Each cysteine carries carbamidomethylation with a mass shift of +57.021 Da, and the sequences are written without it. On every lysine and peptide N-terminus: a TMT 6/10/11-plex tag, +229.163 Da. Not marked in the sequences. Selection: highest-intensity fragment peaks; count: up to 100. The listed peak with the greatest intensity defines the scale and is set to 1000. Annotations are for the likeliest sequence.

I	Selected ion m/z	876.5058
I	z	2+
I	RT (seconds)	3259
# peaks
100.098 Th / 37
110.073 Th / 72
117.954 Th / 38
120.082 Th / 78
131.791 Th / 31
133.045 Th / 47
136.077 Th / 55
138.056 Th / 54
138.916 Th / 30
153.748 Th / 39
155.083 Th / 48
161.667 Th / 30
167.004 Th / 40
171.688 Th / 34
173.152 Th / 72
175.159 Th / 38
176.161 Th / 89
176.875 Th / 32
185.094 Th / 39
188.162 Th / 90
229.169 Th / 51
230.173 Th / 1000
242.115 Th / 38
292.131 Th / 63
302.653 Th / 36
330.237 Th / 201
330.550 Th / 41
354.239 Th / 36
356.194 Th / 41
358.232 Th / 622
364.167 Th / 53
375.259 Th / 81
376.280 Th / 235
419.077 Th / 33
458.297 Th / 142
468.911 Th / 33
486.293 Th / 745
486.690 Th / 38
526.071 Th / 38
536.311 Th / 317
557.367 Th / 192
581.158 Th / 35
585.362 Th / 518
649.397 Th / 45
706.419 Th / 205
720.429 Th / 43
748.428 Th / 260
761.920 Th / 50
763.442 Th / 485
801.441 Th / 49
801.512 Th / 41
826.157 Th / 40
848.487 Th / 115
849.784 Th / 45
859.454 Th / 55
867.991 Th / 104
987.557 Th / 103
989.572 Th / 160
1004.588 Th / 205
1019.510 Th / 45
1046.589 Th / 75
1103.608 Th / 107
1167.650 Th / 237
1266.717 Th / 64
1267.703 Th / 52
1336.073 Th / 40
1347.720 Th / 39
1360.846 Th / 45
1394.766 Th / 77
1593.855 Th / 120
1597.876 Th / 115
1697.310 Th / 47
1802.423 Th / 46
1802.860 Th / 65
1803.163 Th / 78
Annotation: 133.045: imm. C(cam) | 136.077: imm. Y | 230.173: whole tag | 292.131: YQ internal | 330.237: a1 | 356.194: QLGG internal | 358.232: b1 | 376.280: y1 | 458.297: a2 | 486.293: b2 | 536.311: y2 | 557.367: a3 | 585.362: b3 | 649.397: y3 | 706.419: y4 | 720.429: a4 | 748.428: b4 | 763.442: y5 | 859.454: b5-NH3 | 867.991: prec-NH3 2+ | 987.557: y7-NH3 | 989.572: b6 | 1004.588: y7 | 1046.589: b7 | 1103.608: b8 | 1167.650: y8 | 1266.717: y9
Top hit: QQVYQLGGICK
Match confidence: firm, 99%
Modified residues: only the fixed ones
Formula: C72[13C]8H132N18[15N]2O21S
Theoretical neutral mass: 1750.9806 Da
Share of listed intensity explained: 72%
Bonds covered: 9 of 10
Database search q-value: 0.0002
From protein: Plakophilin-1 (Pkp1, P97350)
Protein positions: 282-292
Order not fixed by the main ion series: Q5-L6

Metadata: Topical application of a cactus (Notocactus ottonis) cell extract, minoxidil (positive control) or vehicle was tested for hair growth in mice. Back skin was sampled at 1, 2 and 3 weeks for TMT-based proteomics. Experimental condition: organism: Mus musculus; material: skin; treatment: vehicle (propylene glycol, ethanol, water); time: 1 week; fraction: 4. The proteins had been digested by trypsin. Fragmentation: HCD; instrument: Q Exactive.